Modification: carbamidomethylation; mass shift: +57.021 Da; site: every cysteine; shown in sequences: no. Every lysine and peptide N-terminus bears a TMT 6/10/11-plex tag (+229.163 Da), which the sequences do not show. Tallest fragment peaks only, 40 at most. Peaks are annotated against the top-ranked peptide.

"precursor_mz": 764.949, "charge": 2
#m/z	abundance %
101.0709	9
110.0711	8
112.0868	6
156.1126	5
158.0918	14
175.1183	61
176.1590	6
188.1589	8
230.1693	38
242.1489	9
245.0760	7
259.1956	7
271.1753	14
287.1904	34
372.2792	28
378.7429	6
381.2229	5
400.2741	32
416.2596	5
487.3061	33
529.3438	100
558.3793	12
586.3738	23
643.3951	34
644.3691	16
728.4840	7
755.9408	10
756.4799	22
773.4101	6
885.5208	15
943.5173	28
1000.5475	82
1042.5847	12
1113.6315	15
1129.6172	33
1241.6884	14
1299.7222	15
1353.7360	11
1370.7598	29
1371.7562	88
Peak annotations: 175.1183 [y1]; 416.2596 [y3]; 529.3438 [y4]; 644.3691 [y5]; 773.4101 [y6]; 943.5173 [y8]; 1042.5847 [y9]; 1129.6172 [y10]; 287.1904 [b1]; 400.2741 [b2]; 487.3061 [b3]; 586.3738 [b4]; 643.3951 [b5]; 756.4799 [b6]; 885.5208 [b7]; 1000.5475 [b8]; 1113.6315 [b9]; 1241.6884 [b10]; 158.0918 [y1-NH3]; 271.1753 [y2-NH3]; 259.1956 [a1]; 372.2792 [a2]; 558.3793 [a4]; 728.4840 [a6]; 755.9408 [parent-H2O^2]; 242.1489 [LQ internal]; 245.0760 [ED internal]; 101.0709 [imm. Q]; 112.0868 [imm. R-NH3]; 230.1693 [cleaved tag]
What it could be:
1) GISVGIEDLQLR	firm, 99%
Theoretical neutral mass: 1527.8823 Da
Explained intensity: 80%
Bond coverage: 11 of 11
Precursor neutral mass: 1527.883 Da
Stretches of unproven order: none

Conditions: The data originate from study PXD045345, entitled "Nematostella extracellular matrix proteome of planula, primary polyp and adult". The sample comes from Nematostella vectensis. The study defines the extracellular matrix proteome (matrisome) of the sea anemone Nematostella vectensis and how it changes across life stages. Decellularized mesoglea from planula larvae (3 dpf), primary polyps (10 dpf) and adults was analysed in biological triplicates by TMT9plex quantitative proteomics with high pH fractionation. The sample: material: decellularized mesoglea (extracellular matrix). Protease used: trypsin. Note that the instrument was Q Exactive.